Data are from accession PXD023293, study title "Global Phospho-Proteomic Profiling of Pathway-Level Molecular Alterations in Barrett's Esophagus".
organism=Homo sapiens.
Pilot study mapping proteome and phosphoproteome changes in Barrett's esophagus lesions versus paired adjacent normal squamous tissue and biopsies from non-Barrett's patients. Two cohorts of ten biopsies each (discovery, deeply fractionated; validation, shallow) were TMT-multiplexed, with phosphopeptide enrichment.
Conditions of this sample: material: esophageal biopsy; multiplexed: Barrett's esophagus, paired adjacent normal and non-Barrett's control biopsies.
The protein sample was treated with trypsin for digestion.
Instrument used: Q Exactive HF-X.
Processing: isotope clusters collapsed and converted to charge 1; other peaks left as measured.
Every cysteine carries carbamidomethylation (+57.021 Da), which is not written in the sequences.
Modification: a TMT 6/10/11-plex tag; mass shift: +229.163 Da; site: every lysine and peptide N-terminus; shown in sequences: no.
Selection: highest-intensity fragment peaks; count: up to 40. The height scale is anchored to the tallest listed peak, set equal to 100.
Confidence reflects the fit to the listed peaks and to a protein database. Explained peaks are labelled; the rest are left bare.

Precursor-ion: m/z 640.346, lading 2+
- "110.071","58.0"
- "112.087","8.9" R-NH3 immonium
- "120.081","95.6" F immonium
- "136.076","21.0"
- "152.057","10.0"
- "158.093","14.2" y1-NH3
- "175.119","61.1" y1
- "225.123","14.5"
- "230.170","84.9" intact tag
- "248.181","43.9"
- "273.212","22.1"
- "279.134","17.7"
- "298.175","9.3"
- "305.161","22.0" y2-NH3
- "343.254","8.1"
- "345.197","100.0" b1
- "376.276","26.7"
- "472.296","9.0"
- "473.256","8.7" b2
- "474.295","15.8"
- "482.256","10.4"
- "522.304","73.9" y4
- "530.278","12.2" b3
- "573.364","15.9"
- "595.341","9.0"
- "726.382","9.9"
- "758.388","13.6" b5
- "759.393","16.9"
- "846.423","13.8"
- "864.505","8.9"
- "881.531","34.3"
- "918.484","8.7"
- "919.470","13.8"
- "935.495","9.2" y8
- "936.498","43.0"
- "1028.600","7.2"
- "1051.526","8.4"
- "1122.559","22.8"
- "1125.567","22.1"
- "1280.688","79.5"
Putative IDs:
* N[Deamidated]QGLDSLFR (prob. 99%)
Modified residues: deamidation on N1 | Elemental formula: C53[13C]4H91N14[15N]O18 | Calculated monoisotopic mass: 1278.6771 Da | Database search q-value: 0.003 | Protein match: Sciellin (SCEL, O95171) | Residues: 267-275 | Organism: Homo sapiens